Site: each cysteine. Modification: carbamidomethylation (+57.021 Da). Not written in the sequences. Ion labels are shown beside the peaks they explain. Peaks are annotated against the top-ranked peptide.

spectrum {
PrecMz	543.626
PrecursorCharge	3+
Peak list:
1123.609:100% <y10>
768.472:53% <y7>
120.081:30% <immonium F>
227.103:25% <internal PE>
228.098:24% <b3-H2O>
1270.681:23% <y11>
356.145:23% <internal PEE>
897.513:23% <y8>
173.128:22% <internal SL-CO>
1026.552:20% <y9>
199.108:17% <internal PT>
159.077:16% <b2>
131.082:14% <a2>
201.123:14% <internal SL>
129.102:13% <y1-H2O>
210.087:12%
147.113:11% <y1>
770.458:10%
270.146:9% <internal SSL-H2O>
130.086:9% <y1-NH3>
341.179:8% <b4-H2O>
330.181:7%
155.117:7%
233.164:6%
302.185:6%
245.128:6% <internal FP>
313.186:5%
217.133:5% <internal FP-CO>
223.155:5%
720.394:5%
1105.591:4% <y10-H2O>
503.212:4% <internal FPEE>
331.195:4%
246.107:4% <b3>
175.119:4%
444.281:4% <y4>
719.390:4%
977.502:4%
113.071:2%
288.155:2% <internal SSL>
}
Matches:
* ASSLFPEEPARPTVK (confident, 99%)
Mods: none | Calculated monoisotopic mass: 1627.8570 Da | Order not fixed by the main ion series: A1-S2, P9-R11, P12-V14

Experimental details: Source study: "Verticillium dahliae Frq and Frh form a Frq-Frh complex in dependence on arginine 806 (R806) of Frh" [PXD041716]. The sample under study is from Verticillium dahliae JR2. The study tests whether the clock proteins Frq and Frh of the plant pathogenic fungus Verticillium dahliae form a complex, and whether this depends on arginine 806 of Frh. GFP pull-downs from strains expressing Frh-GFP or Frh(R806H)-GFP were compared with a wild-type control carrying free GFP, in three biological replicates. Sample conditions: strain: JR2; material: mycelium; medium: simulated xylem medium; time: 2 days; extract: GFP pull-down eluate. Cleavage enzyme: trypsin. MS used: Q Exactive HF. Where isotope peaks gave a fragment's charge, it was converted to its singly charged m/z.